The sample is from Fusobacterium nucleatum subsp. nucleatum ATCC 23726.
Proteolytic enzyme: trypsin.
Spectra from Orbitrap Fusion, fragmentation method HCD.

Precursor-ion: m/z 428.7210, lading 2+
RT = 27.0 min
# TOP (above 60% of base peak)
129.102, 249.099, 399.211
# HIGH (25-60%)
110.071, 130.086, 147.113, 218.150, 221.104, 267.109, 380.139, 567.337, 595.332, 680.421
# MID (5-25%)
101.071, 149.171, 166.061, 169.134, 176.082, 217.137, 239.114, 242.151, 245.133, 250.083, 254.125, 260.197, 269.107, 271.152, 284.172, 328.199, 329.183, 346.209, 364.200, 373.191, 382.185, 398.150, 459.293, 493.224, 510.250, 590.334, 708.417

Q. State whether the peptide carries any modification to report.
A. None.

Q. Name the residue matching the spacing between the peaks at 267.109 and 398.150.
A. With a residue mass of 131.040, methionine (M) matches the gap of 131.041.

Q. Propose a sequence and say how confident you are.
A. {"EHMLQAK": "confident"}

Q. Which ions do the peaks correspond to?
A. 101.071: imm Q | 110.071: imm H | 129.102: y1-H2O | 130.086: y1-NH3 | 147.113: y1 | 217.137: int(ML-CO) | 218.150: y2 | 239.114: a2 | 242.151: int(LQ) | 245.133: int(ML) | 249.099: b2-H2O | 267.109: b2 | 269.107: int(HM) | 328.199: y3-H2O | 329.183: y3-NH3 | 346.209: y3 | 364.200: y6²⁺ | 373.191: int(MLQ) | 380.139: b3-H2O | 398.150: b3 | 459.293: y4 | 493.224: b4-H2O | 510.250: int(HMLQ) | 590.334: y5

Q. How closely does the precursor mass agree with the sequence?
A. Compared with the calculated m/z (428.7209), the error amounts to +0.2 ppm.

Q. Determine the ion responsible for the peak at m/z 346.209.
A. m/z 346.209 is y3: the last 3 residues (QAK), charge 1+.